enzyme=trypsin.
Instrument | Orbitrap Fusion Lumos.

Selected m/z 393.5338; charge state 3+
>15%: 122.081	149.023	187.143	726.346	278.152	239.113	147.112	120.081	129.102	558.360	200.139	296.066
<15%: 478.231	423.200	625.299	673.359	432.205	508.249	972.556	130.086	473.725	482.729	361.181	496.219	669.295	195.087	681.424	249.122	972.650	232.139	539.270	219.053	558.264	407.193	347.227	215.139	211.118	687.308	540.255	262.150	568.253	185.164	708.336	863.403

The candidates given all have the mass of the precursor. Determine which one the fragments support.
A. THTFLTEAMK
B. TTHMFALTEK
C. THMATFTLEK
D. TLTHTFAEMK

Selected: D, TLTHTFAEMK. Count of matched b and y ions: 5 for A, 2 for B, 3 for C and 11 for D.

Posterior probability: 0.99
Annotated peaks: imm F (120.081), y1-H2O (129.102), y1-NH3 (130.086), y1 (147.112), a2 (187.143), internal TH-CO (211.118), b2 (215.139), internal TH (239.113), internal TF (249.122), y2 (278.152), y3 (407.193), y7-H2O++ (423.200), y7++ (432.205), y8-H2O++ (473.725), y4 (478.231), y8++ (482.729), y9++ (539.270), y5 (625.299), y6-H2O (708.336), y6 (726.346), y7 (863.403)